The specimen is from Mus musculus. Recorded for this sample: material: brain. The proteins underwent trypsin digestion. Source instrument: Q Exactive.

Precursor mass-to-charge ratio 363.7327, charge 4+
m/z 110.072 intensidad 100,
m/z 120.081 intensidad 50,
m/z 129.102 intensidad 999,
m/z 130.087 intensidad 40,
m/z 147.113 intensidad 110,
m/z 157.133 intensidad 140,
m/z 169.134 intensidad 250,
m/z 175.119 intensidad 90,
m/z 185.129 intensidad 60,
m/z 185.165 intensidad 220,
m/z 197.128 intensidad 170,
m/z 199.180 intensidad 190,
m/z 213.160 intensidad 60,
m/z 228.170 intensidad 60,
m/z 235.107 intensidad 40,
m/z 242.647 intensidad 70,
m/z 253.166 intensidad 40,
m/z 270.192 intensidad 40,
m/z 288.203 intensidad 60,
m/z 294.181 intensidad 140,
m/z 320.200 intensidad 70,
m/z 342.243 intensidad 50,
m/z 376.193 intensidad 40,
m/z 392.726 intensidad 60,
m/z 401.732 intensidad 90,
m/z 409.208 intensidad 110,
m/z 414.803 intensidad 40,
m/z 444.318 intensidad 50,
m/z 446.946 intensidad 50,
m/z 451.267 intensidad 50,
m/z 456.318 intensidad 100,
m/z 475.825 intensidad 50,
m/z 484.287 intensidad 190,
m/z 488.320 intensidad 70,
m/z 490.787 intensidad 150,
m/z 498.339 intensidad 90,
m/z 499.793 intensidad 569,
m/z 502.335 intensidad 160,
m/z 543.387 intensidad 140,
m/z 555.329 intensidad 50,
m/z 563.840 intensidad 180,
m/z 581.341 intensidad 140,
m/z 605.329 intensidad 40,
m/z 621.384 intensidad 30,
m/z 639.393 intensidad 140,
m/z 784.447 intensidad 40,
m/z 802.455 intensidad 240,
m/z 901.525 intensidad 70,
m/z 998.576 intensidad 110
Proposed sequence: LIVKPVYHTLIR
Match probability: 0.99
Chemical formula: C70H118N18O15; Monoisotopic mass: 1450.9024 Da; Cleavages seen: 9 of 11; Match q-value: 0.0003; Observed mass: 1450.902 Da; Peptide ends: one end was not made by the enzyme; Order not shown by the fragments: I2-V3, T9-L10
Fragment matches:
y1 +R: 175.119
y2 +I: 288.203
y4 +TL: 502.335
y5 +H: 639.393
y5^2+: 320.200
y6 +Y: 802.455
y6^2+: 401.732
y7 +V: 901.525
y7^2+: 451.267
y8 +P: 998.576
y8^2+: 499.793
y9^2+ +K: 563.840
y11^3+ +IV: 446.946
y2-H2O: 270.192
y5-H2O: 621.384
y6-H2O: 784.447
y6-H2O^2+: 392.726
y8-H2O^2+: 490.787
y9-NH3^2+: 555.329
a2: 199.180
PV-CO internal: 169.134
IV-CO internal: 185.165
PV internal: 197.128
IV internal: 213.160
VK internal: 228.170
immonium H: 110.072